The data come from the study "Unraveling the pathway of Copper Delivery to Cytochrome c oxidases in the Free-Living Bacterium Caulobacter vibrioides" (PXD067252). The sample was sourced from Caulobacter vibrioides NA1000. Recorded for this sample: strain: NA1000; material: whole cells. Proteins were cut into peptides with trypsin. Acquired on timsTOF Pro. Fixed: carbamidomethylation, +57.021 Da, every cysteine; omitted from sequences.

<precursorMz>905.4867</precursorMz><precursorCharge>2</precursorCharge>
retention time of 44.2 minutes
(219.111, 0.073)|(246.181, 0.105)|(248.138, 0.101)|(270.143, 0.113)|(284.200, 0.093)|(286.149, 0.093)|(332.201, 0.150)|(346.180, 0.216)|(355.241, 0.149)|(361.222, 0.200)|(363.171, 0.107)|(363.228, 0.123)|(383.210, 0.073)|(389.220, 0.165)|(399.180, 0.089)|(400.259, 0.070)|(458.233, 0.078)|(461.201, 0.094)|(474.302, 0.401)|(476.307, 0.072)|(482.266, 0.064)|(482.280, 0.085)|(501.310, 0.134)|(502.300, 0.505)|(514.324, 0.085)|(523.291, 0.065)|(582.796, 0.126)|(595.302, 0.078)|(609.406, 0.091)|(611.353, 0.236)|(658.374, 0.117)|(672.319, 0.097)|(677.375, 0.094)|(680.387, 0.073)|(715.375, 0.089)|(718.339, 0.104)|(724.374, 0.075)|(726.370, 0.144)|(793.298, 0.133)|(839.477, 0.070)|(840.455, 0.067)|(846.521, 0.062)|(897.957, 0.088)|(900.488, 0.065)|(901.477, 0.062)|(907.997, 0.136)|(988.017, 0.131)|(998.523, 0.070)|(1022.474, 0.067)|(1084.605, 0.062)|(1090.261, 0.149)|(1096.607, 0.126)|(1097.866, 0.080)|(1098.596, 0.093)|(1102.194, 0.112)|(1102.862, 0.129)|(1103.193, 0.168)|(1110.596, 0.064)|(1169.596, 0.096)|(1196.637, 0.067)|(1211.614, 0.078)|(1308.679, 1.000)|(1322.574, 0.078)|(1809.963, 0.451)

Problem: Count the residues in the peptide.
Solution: A total of 17 residues.

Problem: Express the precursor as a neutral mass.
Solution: In daltons, 1808.959, from (m/z − 1.00728) × 2.

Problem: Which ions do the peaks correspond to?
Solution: 219.111 b2+; 246.181 y2+; 284.200 int LGL; 332.201 b3+; 361.222 a4+; 389.220 b4+; 502.300 b5+; 611.353 y5+; 726.370 y6+; 839.477 y7+; 900.488 b9+; 1084.605 b11+; 1096.607 y10+; 1211.614 y11+; 1308.679 y12+

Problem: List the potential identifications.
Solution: AFLGLPDVSALN(deam)DHLVK (0.98)

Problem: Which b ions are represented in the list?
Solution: b2, b3, b4, b5, b9 and b11.

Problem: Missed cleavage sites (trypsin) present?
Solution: Missed sites: 0.

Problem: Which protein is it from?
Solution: Uncharacterized protein (CCNA_03873, A0A0H3CDE0), residues 16 to 32.

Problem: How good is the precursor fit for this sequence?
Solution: The theoretical m/z is 905.4909, which gives an error of -4.6 ppm.